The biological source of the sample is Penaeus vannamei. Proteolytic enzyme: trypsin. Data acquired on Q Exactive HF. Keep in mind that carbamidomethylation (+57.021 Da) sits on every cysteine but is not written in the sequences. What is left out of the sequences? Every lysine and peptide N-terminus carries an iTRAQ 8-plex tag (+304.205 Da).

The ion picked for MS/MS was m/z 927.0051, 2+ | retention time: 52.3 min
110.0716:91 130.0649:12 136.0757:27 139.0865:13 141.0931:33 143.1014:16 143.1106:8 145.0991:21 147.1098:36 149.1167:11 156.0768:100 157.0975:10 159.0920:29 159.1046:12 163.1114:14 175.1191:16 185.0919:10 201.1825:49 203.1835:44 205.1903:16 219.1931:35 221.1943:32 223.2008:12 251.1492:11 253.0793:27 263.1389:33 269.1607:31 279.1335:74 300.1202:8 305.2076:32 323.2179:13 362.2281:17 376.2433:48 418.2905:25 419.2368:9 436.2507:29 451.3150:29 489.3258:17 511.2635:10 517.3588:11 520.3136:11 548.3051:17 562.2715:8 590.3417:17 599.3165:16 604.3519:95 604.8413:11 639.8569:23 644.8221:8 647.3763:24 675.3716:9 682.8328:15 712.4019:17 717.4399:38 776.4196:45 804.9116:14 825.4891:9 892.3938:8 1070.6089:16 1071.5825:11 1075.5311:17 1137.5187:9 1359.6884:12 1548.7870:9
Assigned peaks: y1 +K = 451.3150; b1 +M = 436.2507; b2 +Y = 599.3165; b3 +L = 712.4019; b4 +L = 825.4891; imm. Y = 136.0757
Top hit: MYLLMDETTK
Confidence: 0.45
Precursor neutral mass: 1851.996 Da